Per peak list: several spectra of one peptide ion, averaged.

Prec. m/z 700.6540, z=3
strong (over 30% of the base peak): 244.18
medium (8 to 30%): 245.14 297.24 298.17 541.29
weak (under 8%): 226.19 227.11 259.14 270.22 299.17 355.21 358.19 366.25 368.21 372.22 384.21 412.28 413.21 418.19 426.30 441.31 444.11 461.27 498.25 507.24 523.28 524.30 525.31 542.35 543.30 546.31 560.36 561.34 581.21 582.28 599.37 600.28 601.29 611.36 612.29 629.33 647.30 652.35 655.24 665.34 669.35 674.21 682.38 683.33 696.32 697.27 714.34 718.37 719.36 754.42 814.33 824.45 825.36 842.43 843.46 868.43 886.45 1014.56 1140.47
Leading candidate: TTSGNVSAPAQSSQDGAPAEPQ 99%
Modifications: none
From protein: Uncharacterized protein YnfD (ynfD, P76172)
Taxon: Escherichia coli
Assigned peaks:
226.19 → y2-H2O
227.11 → y2-NH3
244.18 → y2
355.21 → y3-H2O
426.30 → y4-H2O
461.27 → b5
523.28 → y5-H2O
524.30 → y5-NH3
541.29 → y5
560.36 → b6
561.34 → b6 isotope
612.29 → y6
647.30 → b7
669.35 → y7
718.37 → b8
719.36 → b8 isotope
886.45 → b10
1014.56 → b11

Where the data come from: Source organism: Escherichia coli. The data were collected using HCD fragmentation. MS2 resolution: low (0.5 m/z tolerance).